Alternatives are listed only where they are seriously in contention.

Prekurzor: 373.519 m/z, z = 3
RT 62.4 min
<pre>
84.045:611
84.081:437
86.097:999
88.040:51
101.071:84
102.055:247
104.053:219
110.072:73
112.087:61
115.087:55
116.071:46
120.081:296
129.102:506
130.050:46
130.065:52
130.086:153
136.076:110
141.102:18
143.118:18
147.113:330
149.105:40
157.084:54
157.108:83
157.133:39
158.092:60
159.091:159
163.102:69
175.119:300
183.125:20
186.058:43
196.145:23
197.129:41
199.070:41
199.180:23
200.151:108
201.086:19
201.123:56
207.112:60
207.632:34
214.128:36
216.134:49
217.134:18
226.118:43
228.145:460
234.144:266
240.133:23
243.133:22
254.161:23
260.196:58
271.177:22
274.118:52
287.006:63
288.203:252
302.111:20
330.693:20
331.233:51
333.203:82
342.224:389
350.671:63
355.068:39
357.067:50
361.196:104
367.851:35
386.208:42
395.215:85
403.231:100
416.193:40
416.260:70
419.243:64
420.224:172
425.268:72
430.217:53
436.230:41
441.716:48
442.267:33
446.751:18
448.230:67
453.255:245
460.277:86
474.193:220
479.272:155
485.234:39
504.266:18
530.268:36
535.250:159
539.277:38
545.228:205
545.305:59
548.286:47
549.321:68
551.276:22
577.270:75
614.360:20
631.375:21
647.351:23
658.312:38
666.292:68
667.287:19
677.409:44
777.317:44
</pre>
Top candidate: RAPQMDWSK (confidence 99%)
Modified residues: none
Chemical formula: C48H75N15O14S
Share of listed intensity explained: 41%
Cleavages seen: 7 of 8
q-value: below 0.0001
Explained peaks: 84.05 imm(Q-NH3) | 129.10 y1-H2O | 228.15 b2 | 84.08 imm(K-NH3) | 147.11 y1 | 234.14 y2 | 453.26 b4 | 104.05 imm(M) | 420.22 y3 | 535.25 y4 | 159.09 imm(W) | 130.09 y1-NH3 | 200.15 a2 | 101.07 imm(Q) | 163.10 b3^2+ | 666.29 y5 | 112.09 imm(R-NH3) | 88.04 imm(D) | 216.13 y2-H2O | 777.32 y6-NH3 | 436.23 b4-NH3

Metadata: The study covers Macaca mulatta and Rattus norvegicus. Enzyme: trypsin. Acquired on Q Exactive.